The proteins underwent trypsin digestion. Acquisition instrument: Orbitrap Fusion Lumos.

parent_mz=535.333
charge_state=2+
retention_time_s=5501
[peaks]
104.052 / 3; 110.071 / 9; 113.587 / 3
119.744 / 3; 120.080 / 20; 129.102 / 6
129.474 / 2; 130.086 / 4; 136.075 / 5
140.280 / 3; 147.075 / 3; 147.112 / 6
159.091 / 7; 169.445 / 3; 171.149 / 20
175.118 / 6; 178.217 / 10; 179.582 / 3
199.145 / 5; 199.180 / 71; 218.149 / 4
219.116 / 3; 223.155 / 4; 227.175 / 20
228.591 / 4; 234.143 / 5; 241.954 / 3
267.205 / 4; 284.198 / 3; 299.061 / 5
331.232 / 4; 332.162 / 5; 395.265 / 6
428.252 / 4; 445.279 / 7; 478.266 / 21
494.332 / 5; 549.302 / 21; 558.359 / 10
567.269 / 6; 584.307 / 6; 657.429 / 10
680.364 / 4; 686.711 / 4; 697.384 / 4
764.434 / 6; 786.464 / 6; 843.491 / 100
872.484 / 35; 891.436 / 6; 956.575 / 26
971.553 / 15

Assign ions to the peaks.
y1 +K 147.112
y2 +A 218.149
y3 +I 331.232
y4 +N 445.279
y5 +I 558.359
y8 +IDG 843.491
y9 +I 956.575
b2 +II 227.175
y1-H2O 129.102
y1-NH3 130.086
y4-NH3 428.252
a2 199.180

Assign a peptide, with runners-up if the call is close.
- IIIDGINIAK [99%]

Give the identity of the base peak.
Ion: y8. m/z: 843.491. Corresponds to the last 8 residues (IDGINIAK), charge 1+.

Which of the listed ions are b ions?
b2.

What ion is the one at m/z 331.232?
m/z 331.232: y3, the last 3 residues (IAK), charge 1+.

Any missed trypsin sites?
No, none.